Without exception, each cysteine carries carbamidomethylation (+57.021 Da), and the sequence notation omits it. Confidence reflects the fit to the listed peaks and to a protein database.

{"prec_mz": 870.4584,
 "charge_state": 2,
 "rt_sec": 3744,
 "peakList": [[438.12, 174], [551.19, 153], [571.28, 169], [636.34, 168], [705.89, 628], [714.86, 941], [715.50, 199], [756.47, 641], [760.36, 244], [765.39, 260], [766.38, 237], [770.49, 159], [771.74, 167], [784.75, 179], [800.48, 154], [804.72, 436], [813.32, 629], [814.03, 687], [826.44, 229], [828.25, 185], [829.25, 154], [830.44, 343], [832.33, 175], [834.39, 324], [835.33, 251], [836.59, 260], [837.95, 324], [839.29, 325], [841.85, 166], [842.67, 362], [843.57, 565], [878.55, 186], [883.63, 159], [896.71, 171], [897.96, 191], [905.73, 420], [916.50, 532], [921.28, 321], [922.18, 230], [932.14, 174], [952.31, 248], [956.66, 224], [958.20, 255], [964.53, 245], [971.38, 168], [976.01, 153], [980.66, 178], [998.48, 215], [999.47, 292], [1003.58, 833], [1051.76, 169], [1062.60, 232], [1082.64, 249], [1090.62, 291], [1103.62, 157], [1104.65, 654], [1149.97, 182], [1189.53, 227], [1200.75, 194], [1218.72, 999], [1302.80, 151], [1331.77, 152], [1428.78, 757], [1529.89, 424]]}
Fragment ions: none made
ID: unknown
Neutral mass: 1738.902 Da

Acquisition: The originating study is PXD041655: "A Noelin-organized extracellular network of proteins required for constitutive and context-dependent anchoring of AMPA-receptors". The study covers Mus musculus and Rattus norvegicus. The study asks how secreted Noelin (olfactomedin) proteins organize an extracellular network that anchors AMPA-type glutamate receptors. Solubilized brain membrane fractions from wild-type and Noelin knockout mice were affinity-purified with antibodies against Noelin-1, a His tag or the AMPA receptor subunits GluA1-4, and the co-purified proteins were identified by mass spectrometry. Recorded for this sample: method: Orbitrap Elite, nanoLC-MS/MS, CID top-10, positive; genotype: wild type; treatment: affinity purification with anti-GluA1-4 antibody mix. The peptides come from proteins digested with trypsin. Fragmentation method: CID. Fragment m/z values are accurate only to about 0.5.